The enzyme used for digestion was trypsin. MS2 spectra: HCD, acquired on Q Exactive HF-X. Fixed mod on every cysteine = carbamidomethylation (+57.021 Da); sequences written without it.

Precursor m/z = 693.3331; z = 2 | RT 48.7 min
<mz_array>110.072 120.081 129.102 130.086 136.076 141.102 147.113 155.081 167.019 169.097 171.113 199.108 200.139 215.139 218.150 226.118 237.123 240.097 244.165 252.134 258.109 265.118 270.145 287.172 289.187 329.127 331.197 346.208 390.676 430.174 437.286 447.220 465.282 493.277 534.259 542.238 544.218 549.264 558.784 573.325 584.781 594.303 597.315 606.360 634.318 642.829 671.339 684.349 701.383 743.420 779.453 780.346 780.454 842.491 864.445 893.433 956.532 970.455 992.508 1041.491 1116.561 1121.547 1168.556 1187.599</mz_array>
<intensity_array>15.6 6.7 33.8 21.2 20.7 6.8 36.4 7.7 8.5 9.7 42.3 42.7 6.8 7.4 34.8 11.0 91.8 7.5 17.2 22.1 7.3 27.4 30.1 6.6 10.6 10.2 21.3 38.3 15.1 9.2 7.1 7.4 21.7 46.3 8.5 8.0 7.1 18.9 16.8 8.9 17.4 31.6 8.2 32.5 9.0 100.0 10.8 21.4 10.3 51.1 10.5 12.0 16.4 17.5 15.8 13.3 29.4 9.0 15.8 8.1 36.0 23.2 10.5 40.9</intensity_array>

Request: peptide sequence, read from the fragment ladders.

The precursor sits at m/z 693.3331 with charge 2+, so the neutral mass is 1384.652 Da.

The y series is read from the C-terminus and starts from water plus a proton (19.018):
y1 147.113: +128.095 = K
y2 244.165: +97.052 = P
y3 331.197: +87.032 = S
y5 573.325: +242.128 = a gap that fits E + L/I, or K + N (order open)
y6 701.383: +128.058 = Q
y7 864.445: +163.062 = Y
y8 992.508: +128.063 = Q
y9 1121.547: +129.039 = E
Final y -> MH+: 264.11 = a gap that fits T + Y (order open)

Putting the steps together: (264.11 Da)EQYQ(242.128 Da)SPK. This is not a full sequence.

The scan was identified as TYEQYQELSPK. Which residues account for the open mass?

TY weighs 264.111, for the gap of 264.11.
EL weighs 242.127, for the gap of 242.128.
The peptide's calculated mass is 1384.651 Da.

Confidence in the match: 0.99
Peak assignments: y1-H2O = 129.10 | y1-NH3 = 130.09 | immonium Y = 136.08 | y1 = 147.11 | a2 = 237.12 | y2 = 244.17 | b2 = 265.12 | y3 = 331.20 | internal YQEL = 534.26 | y5 = 573.33 | y6-NH3 = 684.35 | y6 = 701.38 | y7 = 864.45 | y8 = 992.51 | y9 = 1121.55